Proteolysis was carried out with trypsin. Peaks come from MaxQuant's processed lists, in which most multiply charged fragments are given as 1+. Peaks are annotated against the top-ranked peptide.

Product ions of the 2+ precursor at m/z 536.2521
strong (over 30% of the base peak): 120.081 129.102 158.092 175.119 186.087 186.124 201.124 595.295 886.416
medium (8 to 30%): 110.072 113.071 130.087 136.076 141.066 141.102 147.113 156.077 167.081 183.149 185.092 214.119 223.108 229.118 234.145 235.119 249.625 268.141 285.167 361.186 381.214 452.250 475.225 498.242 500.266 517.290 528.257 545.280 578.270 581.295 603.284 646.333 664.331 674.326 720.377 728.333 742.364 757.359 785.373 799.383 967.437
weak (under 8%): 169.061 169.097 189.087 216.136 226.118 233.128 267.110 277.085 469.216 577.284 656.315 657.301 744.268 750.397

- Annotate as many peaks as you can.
  175.119 y1, 361.186 y3, 498.242 y4, 595.295 y5, 742.364 y6, 799.383 y7, 886.416 y8, 186.087 b2, 577.284 y5-H2O, 578.270 y5-NH3, 169.061 b2-NH3, 158.092 a2, 110.072 imm(H), 120.081 imm(F)

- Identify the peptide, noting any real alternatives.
  NASGFPHGER
Reliability: 0.99

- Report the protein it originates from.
  Calcium-binding mitochondrial carrier protein Aralar1 isoform X1 (LOC118268110, A0A9R0D309, Spodoptera frugiperda), residues 221 to 230.

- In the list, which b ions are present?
  b2.

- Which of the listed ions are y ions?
  y1, y3, y4, y5, y6, y7 and y8.